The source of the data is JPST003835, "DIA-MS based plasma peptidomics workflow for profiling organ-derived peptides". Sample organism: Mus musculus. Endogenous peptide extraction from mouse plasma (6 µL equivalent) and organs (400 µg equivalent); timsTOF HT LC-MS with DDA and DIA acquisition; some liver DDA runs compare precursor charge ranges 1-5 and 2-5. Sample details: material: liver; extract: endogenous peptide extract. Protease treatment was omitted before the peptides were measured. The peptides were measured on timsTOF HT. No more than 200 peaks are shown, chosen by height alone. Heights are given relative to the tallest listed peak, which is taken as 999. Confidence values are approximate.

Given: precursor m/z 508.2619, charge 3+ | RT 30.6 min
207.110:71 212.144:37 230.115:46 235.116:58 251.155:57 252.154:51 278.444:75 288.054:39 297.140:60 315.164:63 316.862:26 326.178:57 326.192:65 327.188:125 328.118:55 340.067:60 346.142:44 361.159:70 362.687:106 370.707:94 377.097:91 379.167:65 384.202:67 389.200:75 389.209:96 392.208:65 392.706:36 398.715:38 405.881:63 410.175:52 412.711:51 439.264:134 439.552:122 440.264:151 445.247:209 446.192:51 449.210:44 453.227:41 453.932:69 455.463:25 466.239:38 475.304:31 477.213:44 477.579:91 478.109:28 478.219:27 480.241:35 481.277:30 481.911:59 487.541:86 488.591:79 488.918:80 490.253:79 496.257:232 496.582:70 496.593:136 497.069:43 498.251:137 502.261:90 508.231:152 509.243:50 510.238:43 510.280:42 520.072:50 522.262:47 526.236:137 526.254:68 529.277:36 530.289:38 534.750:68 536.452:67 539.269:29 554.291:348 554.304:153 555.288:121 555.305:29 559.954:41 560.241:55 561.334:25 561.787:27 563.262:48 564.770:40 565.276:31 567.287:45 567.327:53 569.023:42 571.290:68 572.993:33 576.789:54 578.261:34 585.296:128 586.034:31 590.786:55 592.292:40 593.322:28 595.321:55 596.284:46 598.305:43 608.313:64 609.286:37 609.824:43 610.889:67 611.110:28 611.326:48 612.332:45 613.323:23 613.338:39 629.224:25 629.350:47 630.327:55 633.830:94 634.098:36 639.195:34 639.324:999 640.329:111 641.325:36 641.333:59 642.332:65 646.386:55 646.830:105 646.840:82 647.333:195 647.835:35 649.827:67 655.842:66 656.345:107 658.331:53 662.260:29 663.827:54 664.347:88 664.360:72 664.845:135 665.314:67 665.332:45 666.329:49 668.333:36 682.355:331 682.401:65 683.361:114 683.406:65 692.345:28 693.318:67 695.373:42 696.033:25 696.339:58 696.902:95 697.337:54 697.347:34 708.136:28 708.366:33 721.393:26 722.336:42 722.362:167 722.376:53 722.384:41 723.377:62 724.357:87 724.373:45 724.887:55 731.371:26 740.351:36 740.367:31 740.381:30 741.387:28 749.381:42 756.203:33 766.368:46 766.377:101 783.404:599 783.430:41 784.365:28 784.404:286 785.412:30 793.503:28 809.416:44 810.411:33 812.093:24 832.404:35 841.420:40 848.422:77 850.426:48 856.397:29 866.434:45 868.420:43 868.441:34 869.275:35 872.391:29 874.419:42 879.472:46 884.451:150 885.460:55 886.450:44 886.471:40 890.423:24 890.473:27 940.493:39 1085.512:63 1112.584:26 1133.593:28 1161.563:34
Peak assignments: 326.178 -> y(3) +HLG, 439.264 -> y(4) +I, 554.291 -> y(5) +D, 682.355 -> y(6) +Q, 783.404 -> y(7) +T, 392.208 -> y(7)²⁺, 884.451 -> y(8) +T, 664.845 -> y(12)²⁺, 379.167 -> b(4), 526.236 -> b(5) +F, 639.324 -> b(6) +L, 740.367 -> b(7) +T, 841.420 -> b(8) +T, 724.357 -> b(13)²⁺, 664.347 -> y(6)-H2O, 665.314 -> y(6)-NH3, 766.377 -> y(7)-NH3, 866.434 -> y(8)-H2O, 490.253 -> y(9)-H2O²⁺, 655.842 -> y(12)-H2O²⁺, 656.345 -> y(12)-NH3²⁺, 361.159 -> b(4)-H2O, 722.362 -> b(7)-H2O, 590.786 -> b(11)-NH3²⁺, 611.326 -> a(6), 502.261 -> parent-H2O³⁺, 647.333 -> internal PSFLTT, 392.706 -> y(7)²⁺ 13C, 640.329 -> b(6) 13C, 641.333 -> b(6) 13C2, 683.361 -> y(6) 13C, 784.404 -> y(7) 13C, 785.412 -> y(7) 13C2, 885.460 -> y(8) 13C, 886.471 -> y(8) 13C2
Putative IDs:
#1 GHPSFLTTQDIHLG - near certain, 99%
Modifications: none | Chemical formula: C68H103N19O21 | Calculated mass: 1521.7576 Da | Precursor mass error: +4.1 ppm | Share of listed intensity explained: 36% | Backbone bonds with an ion: 10 of 13 | Protein's organism: Mus musculus | Order not shown by the fragments: G1-H2, P3-S4, H12-L13